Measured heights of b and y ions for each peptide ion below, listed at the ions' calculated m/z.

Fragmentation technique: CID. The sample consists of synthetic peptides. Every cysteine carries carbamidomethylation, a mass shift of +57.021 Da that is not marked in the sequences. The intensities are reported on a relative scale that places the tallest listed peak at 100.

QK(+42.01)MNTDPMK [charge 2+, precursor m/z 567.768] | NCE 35
245.620	3	y4 2+
272.631	1	b4 2+
278.153	3	y2
299.171	9	b2
375.206	100	y3
418.686	8	y7 2+
429.195	2	b7 2+
430.212	5	b3
490.233	27	y4
494.715	3	b8 2+
503.738	4	y8 2+
544.255	8	b4
591.281	18	y5
645.302	7	b5
705.324	42	y6
760.329	46	b6
836.364	53	y7
857.382	2	b7
988.423	7	b8
1006.470	9	y8

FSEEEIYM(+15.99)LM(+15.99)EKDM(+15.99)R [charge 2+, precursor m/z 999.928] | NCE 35
322.154	33	y2
565.276	33	y4
735.320	17	b6
753.836	50	y11 2+
841.354	17	y6
954.438	33	y7
1264.537	33	y9
1434.580	17	b11
1677.702	100	b13

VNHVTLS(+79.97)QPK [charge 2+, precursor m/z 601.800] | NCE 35
214.119	10	b2
244.166	46	y2
276.150	30	b5 2+
326.657	12	y5 2+
332.692	21	b6 2+
351.178	51	b3
372.224	33	y3
416.192	11	b7 2+
426.715	15	y7 2+
450.246	88	b4
480.221	12	b8 2+
495.244	100	y8 2+
528.747	31	b9 2+
539.223	46	y4
551.294	38	b5
552.266	10	y9 2+
652.307	7	y5
664.378	26	b6
753.354	63	y6
831.376	1	b7
852.423	42	y7
959.435	25	b8
989.482	7	y8
1056.487	5	b9

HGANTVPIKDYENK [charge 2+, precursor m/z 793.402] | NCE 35
261.156	7	y2
266.125	3	b3
339.172	2	b7 2+
380.168	10	b4
390.198	6	y3
459.761	2	b9 2+
481.215	4	b5
503.764	3	y8 2+
517.275	6	b10 2+
553.262	30	y4
580.284	65	b6
598.807	2	b11 2+
663.328	5	b12 2+
668.289	17	y5
677.337	2	b7
696.362	10	y12 2+
720.349	18	b13 2+
724.873	22	y13 2+
909.468	3	y7
918.516	5	b9
1006.520	100	y8
1033.542	21	b10
1105.589	12	y9
1196.606	7	b11
1206.636	15	y10
1320.679	6	y11
1325.648	19	b12
1391.717	9	y12
1439.691	7	b13
1448.738	4	y13

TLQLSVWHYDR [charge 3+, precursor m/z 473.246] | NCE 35
215.139	11	b2
343.198	2	b3
388.677	3	y5 2+
438.212	3	y6 2+
453.209	1	y3
456.282	2	b4
481.728	6	y7 2+
538.270	13	y8 2+
602.299	100	y9 2+
658.841	3	y10 2+

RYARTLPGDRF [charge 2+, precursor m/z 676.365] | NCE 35
322.187	13	y2
494.236	1	y4
515.775	16	b9 2+
516.783	3	y9 2+
547.310	2	b4
591.289	2	y5
593.826	100	b10 2+
598.315	3	y10 2+
648.358	2	b5
761.442	2	b6
805.420	2	y7
1030.543	17	b9

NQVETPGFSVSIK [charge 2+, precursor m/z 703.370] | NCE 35
243.109	33	b2
342.177	38	b3
347.229	9	y3
446.297	3	y4
471.220	24	b4
533.329	12	y5
572.267	30	b5
646.348	4	y12 2+
680.398	2	y6
737.419	4	y7
834.472	100	y8
873.410	6	b8
935.520	61	y9
960.442	2	b9
1059.510	6	b10
1064.562	89	y10
1146.543	4	b11
1163.631	75	y11
1259.627	3	b12

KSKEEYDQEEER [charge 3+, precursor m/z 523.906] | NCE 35
175.119	15	y1
216.134	5	b2
301.661	2	b5 2+
304.162	15	y2
344.229	2	b3
345.656	8	y5 2+
383.193	8	b6 2+
403.170	6	y6 2+
433.204	50	y3
440.706	70	b7 2+
473.272	5	b4
484.701	9	y7 2+
504.735	11	b8 2+
562.247	59	y4
569.257	8	b9 2+
602.314	8	b5
633.778	9	b10 2+
677.792	9	y10 2+
690.305	59	y5
698.299	20	b11 2+
721.307	100	y11 2+
765.378	9	b6
805.332	14	y6
880.405	11	b7
968.396	3	y7
1008.463	2	b8
1226.481	2	y9

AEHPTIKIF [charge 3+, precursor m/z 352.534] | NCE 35
166.086	26	y1
201.087	13	b2
268.627	9	b5 2+
279.170	9	y2
311.202	9	y5 2+
325.169	9	b6 2+
338.146	65	b3
359.729	70	y6 2+
407.265	9	y3
428.258	70	y7 2+
435.199	9	b4
445.758	17	b8 2+
492.779	100	y8 2+
520.349	17	y4
621.397	4	y5
718.450	13	y6

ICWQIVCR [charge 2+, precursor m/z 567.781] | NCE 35
175.119	3	y1
274.122	32	b2
335.150	18	y2
431.224	6	y6 2+
434.218	30	y3
460.201	9	b3
511.239	22	y7 2+
547.302	24	y4
588.260	9	b4
675.361	25	y5
701.344	14	b5
800.412	9	b6
861.440	100	y6
960.443	6	b7
1021.471	3	y7

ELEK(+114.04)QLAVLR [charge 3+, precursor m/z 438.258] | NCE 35
175.119	3	y1
194.139	2	y3 2+
229.658	9	y4 2+
243.134	3	b2
286.200	16	y5 2+
288.203	17	y2
350.229	5	y6 2+
371.690	7	b5 2+
372.177	3	b3
387.271	63	y3
428.232	13	b6 2+
458.309	100	y4
463.751	4	b7 2+
471.298	3	y7 2+
513.285	1	b8 2+
535.819	9	y8 2+
571.393	30	y5
614.314	2	b4
742.373	1	b5

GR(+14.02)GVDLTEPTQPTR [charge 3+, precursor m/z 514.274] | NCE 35
175.119	3	y1
301.666	1	y5 2+
306.677	2	b6 2+
350.193	100	y6 2+
357.201	9	b7 2+
373.219	23	y3
384.235	1	b4
414.714	15	y7 2+
421.722	64	b8 2+
465.238	7	y8 2+
470.248	9	b9 2+
499.262	6	b5
501.278	8	y4
520.772	2	b10 2+
584.801	32	b11 2+
602.326	5	y5
612.346	12	b6
628.828	1	y11 2+
633.328	2	b12 2+
657.338	2	y12 2+
683.852	3	b13 2+
699.378	68	y6
713.394	14	b7
742.397	1	y13 2+
828.421	5	y7
842.437	58	b8

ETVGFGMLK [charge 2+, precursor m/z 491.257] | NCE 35
147.113	2	y1
231.098	2	b2
260.197	5	y2
376.212	12	y7 2+
391.237	3	y3
426.736	1	y8 2+
448.259	100	y4
595.327	11	y5
652.349	37	y6
722.318	1	b7
751.417	9	y7